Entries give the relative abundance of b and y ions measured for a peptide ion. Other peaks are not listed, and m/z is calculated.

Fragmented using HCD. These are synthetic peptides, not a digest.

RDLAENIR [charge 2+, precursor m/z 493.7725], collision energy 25
175.119[100.0] y1
272.135[44.0] b2
288.203[10.0] y2
350.175[4.0] b6(2+)
385.219[13.0] b3
402.246[44.0] y3
406.717[3.0] b7(2+)
456.257[13.0] b4
531.289[5.0] y4
585.299[51.0] b5
602.326[15.0] y5
699.342[41.0] b6
715.410[35.0] y6
812.426[41.0] b7
830.437[32.0] y7

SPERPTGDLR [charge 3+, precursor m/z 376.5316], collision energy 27
175.119[6.2] y1
185.092[4.6] b2
288.203[100.0] y2
329.680[3.1] y6(2+)
407.730[16.9] y7(2+)
460.251[4.6] y4
470.236[1.5] b4
472.251[86.2] y8(2+)
520.778[58.5] y9(2+)
561.299[3.1] y5
658.352[9.2] y6

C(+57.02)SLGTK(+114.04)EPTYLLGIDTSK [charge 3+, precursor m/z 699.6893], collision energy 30
147.113[7.0] y1
234.145[9.0] y2
248.070[29.0] b2
335.193[17.0] y3
361.154[17.0] b3
367.208[3.0] y7(2+)
418.175[4.0] b4
445.705[2.0] b7(2+)
450.219[18.0] y4
494.232[2.0] b8(2+)
519.223[4.0] b5
544.756[2.0] b9(2+)
563.304[11.0] y5
604.332[9.0] y11(2+)
620.325[100.0] y6
626.287[5.0] b10(2+)
682.829[3.0] b11(2+)
733.409[83.0] y7
761.361[5.0] b6
789.922[3.0] y13(2+)
840.446[2.0] y14(2+)
846.493[37.0] y8
868.957[3.0] y15(2+)
890.404[13.0] b7
925.499[3.0] y16(2+)
1009.556[24.0] y9
1088.504[5.0] b9
1110.604[9.0] y10
1207.657[26.0] y11
1251.567[5.0] b10
1336.699[4.0] y12
1364.651[2.0] b11

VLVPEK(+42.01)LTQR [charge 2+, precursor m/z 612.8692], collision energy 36
175.119[7.0] y1
213.160[59.0] b2
312.228[1.0] b3
404.225[8.0] y3
457.259[48.0] y7(2+)
506.793[1.0] y8(2+)
517.309[8.0] y4
687.415[16.0] y5
816.457[15.0] y6
913.510[100.0] y7
1012.579[12.0] y8

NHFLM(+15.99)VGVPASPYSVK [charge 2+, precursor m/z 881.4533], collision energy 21
147.113[6.1] y1
252.109[32.9] b2
399.178[25.6] b3
512.262[20.7] b4
593.329[17.1] y5
659.297[12.2] b5
680.361[3.7] y6
758.365[30.5] b6
815.387[11.0] b7
824.432[14.6] y15(2+)
848.451[100.0] y8
914.455[67.1] b8
947.520[3.7] y9
1004.541[42.7] y10
1103.609[12.2] y11
1169.577[3.7] b11
1250.645[6.1] y12
1363.729[13.4] y13
1510.797[4.9] y14

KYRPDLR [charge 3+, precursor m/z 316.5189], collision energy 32
175.119[22.0] y1
250.645[4.0] y4(2+)
288.203[100.0] y2
328.696[7.0] y5(2+)
403.230[3.0] y3
410.227[72.0] y6(2+)
500.283[23.0] y4

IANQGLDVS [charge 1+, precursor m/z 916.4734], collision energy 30
185.128[21.0] b2
299.171[100.0] b3
427.230[66.0] b4
484.251[83.0] b5
597.336[28.0] b6
712.362[83.0] b7
811.431[42.0] b8

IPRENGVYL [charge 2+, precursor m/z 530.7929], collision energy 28
132.102[13.0] y1
295.165[48.0] y2
334.180[3.0] b6(2+)
383.714[3.0] b7(2+)
451.255[6.0] y4
465.246[3.0] b8(2+)
474.251[3.0] y8(2+)
610.331[1.0] b5
667.352[14.0] b6
766.421[100.0] b7
850.442[2.0] y7
929.484[28.0] b8
947.495[11.0] y8